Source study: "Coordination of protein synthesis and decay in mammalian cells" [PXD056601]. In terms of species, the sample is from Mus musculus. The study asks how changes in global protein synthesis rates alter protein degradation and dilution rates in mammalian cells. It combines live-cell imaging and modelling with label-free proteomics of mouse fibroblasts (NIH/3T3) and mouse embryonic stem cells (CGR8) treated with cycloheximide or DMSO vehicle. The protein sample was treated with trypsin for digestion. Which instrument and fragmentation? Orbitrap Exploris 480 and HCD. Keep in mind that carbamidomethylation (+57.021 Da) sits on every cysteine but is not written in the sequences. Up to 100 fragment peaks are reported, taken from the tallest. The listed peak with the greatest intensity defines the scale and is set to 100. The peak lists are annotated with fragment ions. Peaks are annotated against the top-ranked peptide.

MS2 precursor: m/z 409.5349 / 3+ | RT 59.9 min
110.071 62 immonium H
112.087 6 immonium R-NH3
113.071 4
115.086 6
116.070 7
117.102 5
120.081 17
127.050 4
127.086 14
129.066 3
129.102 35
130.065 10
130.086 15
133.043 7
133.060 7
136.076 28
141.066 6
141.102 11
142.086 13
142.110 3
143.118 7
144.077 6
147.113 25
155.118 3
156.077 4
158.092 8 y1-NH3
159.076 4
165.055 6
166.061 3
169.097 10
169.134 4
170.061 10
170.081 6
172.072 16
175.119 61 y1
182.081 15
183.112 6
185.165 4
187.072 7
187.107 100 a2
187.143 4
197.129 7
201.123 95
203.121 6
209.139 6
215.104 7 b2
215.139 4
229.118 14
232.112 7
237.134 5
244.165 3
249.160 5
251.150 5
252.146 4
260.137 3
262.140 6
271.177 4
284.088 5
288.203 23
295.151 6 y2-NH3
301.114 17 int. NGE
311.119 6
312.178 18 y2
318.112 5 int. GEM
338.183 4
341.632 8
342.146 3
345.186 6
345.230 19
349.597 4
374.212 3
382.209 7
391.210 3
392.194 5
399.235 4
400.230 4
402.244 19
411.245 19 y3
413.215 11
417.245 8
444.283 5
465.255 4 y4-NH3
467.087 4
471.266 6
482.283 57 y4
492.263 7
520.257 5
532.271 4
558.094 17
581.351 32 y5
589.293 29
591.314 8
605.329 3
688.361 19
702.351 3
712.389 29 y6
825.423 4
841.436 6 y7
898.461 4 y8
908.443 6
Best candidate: DVNGEMVAVHR [firm]
Mods: none
Elemental formula: C50H83N17O17S
Matched intensity: 36%
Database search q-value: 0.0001
Species: Mus musculus
Measured neutral mass: 1225.583 Da
Order not shown by the fragments: D1-V2
Likely also present: QGTLHVGDEIR, 3+, precursor 408.88. Ions: 288.203 (y2), 417.245 (y3), 532.271 (y4), 589.293 (y5), 688.361 (y6), 825.423 (y7)